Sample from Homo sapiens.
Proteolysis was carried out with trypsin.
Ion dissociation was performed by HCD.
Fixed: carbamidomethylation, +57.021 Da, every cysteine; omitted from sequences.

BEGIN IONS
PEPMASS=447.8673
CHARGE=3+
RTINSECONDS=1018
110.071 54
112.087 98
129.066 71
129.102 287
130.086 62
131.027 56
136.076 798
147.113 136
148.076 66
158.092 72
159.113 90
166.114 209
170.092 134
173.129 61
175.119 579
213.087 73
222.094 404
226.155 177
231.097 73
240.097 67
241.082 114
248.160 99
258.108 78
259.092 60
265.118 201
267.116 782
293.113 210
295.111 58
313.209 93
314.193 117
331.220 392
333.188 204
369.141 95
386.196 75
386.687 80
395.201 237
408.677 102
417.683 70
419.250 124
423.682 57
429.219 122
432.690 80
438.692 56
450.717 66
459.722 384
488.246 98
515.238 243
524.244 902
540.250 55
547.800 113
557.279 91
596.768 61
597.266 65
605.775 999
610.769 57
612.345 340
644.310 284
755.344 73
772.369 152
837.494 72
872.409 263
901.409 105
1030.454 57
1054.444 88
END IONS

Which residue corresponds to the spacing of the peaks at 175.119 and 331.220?
Here the gap is 156.101, a match for arginine (R) with its residue mass of 156.101.

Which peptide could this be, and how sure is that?
MYEEQSQDRR [high]

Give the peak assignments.
y9++ = 605.775; y8++ = 524.244; imm Y = 136.076; a2 = 267.116; y1 = 175.119; y2 = 331.220; y7++ = 459.722; y5-NH3 = 644.310; y8-H2O++ = 515.238; y6++ = 395.201; int YE = 293.113; y2++ = 166.114; int YE-CO = 265.118; y6-NH3 = 772.369; y3-NH3 = 429.219; y2-NH3 = 314.193; int EE-H2O = 241.082; y7-NH3 = 901.409; imm R-NH3 = 112.087; y2-H2O = 313.209; y4-NH3 = 557.279; y6-NH3++ = 386.687; int EQ = 258.108; y6-H2O++ = 386.196; int EE-CO = 231.097; y1-NH3 = 158.092; int EQ-H2O = 240.097; y7-H2O++ = 450.717; y9-NH3++ = 597.266; y9-H2O++ = 596.768; int EE = 259.092; b2 = 295.111; y8-NH3 = 1030.454